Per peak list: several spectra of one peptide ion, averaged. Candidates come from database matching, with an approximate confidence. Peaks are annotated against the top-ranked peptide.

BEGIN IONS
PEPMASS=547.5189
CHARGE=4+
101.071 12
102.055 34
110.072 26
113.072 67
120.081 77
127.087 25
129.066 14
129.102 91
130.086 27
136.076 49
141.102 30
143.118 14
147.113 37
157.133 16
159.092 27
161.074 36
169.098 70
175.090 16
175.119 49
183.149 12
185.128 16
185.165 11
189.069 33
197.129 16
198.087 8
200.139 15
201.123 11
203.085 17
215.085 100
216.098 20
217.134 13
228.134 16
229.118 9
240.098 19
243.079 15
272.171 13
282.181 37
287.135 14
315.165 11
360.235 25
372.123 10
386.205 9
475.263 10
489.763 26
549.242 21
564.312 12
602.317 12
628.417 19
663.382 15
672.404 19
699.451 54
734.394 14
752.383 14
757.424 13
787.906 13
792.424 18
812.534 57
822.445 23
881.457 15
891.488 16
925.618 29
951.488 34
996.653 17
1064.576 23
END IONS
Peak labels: immonium Q (101.071), immonium E (102.055), immonium H (110.072), y1-H2O (129.102), y1-NH3 (130.086), immonium Y (136.076), y1 (147.113), immonium W (159.092), a2 (215.085), b2 (243.079), b3 (372.123), y9²⁺ (602.317), y11²⁺ (752.383), y12²⁺ (787.906), y6-NH3 (792.424)
Proposed peptides:
1. C[Pyro-carbamidomethyl]VEQLANWHKELEEYKK (prob. 0.90)
Backbone bonds with an ion: 6 of 16 | Protein: Alpha-galactosidase (melA, P06720) | Protein's organism: Escherichia coli | Order taken from the database: C1-V2, Q4-L5, N7-W8, H9-K16

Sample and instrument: Organism of origin: Escherichia coli. MS2 fragmentation method: HCD.